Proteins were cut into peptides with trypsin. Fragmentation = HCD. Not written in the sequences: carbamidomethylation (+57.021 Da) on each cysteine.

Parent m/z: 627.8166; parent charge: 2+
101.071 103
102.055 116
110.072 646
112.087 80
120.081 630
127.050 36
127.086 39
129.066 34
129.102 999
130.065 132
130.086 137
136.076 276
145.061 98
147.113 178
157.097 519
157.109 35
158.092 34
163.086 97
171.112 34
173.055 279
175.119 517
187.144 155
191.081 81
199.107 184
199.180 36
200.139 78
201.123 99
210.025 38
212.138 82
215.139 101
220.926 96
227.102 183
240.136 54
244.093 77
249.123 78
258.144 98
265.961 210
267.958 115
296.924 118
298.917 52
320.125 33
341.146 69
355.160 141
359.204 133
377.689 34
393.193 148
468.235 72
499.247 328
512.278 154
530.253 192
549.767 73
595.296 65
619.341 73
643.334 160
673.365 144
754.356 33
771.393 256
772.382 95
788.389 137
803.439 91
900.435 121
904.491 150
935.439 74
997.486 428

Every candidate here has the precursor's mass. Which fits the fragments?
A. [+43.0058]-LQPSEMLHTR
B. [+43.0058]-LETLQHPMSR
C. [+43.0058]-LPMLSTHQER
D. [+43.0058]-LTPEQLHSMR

The peptide is [+43.0058]-LTPEQLHSMR (D).

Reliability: 0.99
Fragment ions: 175.119 (y1), 393.193 (y3), 530.253 (y4), 643.334 (y5), 771.393 (y6), 900.435 (y7), 997.486 (y8), 499.247 (y8 2+), 549.767 (y9 2+), 157.097 (b1), 258.144 (b2), 157.109 (y1-H2O), 158.092 (y1-NH3), 377.689 (y6-NH3 2+), 240.136 (b2-H2O), 129.102 (a1), 171.112 (internal TP-CO), 199.107 (internal TP), 227.102 (internal PE), 355.160 (internal PEQ), 101.071 (immonium Q), 102.055 (immonium E), 110.072 (immonium H), 112.087 (immonium R-NH3)